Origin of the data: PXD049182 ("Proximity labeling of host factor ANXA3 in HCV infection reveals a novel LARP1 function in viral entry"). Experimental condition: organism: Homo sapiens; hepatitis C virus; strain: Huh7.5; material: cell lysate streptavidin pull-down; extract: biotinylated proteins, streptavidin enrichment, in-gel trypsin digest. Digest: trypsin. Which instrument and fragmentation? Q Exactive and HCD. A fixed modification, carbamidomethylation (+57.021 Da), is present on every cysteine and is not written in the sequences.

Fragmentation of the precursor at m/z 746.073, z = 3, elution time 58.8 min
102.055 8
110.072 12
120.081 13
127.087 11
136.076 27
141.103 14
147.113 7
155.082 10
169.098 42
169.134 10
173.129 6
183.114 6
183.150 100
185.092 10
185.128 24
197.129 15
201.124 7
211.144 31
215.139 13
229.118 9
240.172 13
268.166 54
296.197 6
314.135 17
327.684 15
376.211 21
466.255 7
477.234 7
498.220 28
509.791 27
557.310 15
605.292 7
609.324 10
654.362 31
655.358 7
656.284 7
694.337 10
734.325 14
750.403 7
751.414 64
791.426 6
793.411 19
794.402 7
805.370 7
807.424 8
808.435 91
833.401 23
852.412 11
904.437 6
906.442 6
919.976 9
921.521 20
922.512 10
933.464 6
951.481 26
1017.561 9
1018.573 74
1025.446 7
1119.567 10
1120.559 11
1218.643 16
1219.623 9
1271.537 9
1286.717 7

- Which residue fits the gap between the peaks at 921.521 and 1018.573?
  Difference 97.052, in line with proline (P) (residue mass 97.053).

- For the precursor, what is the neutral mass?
  That works out to 2235.197 Da: (m/z − 1.00728) × 3.

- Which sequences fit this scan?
  ASPSPTDPVVPAVPIGPPPAGFR[+10.0083]
Confidence: 99%

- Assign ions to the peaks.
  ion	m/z
y1	185.13
y5	557.31
y6	654.36
y6++	327.68
y7	751.41
y7++	376.21
y8	808.44
y9	921.52
y10	1018.57
y10++	509.79
b7	656.28
b9	852.41
b10	951.48
b12	1119.57
b13	1218.64
b10-H2O	933.46
internal GP-CO	127.09
internal PA-CO	141.10
internal GP	155.08
internal PA	169.10
internal PV-CO	169.13
internal PI-CO	183.15
internal SP	185.09
internal PV	197.13
internal PI	211.14
internal VPA	268.17
internal PVV	296.20
internal PTD	314.14
internal PSPTD	498.22
internal PTDPVV	609.32
F immonium	120.08

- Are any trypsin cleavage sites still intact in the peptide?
  No site was missed.

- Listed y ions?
  y1, y5, y6, y7, y8, y9 and y10.

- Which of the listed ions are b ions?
  b7, b9, b10, b12 and b13.

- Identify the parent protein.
  Pyruvate carboxylase, mitochondrial (PC, P11498, Homo sapiens), residues 520 to 542.